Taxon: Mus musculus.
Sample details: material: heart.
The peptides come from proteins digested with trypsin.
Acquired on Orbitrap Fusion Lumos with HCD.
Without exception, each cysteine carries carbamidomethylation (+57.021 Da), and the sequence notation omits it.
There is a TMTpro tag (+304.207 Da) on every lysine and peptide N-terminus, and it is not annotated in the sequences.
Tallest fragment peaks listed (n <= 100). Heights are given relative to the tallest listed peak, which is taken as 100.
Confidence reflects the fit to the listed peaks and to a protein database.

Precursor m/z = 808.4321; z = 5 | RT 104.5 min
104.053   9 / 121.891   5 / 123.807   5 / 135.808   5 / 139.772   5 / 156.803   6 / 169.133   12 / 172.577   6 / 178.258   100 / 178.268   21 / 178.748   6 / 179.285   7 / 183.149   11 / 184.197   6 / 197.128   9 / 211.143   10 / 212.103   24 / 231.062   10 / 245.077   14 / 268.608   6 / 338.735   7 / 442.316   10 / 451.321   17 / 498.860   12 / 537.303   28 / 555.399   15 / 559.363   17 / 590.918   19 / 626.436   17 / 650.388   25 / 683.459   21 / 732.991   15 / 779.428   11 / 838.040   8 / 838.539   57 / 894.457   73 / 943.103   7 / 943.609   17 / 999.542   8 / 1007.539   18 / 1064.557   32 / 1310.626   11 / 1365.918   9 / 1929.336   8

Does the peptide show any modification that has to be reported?
No, none to report.

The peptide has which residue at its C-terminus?
Residue: lysine (K).

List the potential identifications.
TMLEDLGMDDEGDDDPVPLPNVNAAILKK 0.98

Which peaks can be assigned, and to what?
imm. M at 104.05; internal PV-CO at 169.13; internal PL-CO at 183.15; internal PV at 197.13; internal PL at 211.14; internal PN at 212.10; internal DD at 231.06; internal ED at 245.08; y2++ at 442.32; y1 at 451.32; y3++ at 498.86; b2 at 537.30; y4++ at 555.40; y10+++ at 559.36; y5++ at 590.92; y6++ at 626.44; b3 at 650.39; y7++ at 683.46; y8++ at 732.99; b4 at 779.43; y10++ at 838.54; b5 at 894.46; y12++ at 943.61; b6 at 1007.54; b7 at 1064.56; b9 at 1310.63; y7 at 1365.92

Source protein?
S-phase kinase-associated protein 1 (Skp1, Q9WTX5), residues 29 to 57.

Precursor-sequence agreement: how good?
Computed m/z 808.4305, giving +2.0 ppm error.

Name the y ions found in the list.
y1, y2, y3, y4, y5, y6, y7, y8, y10 and y12.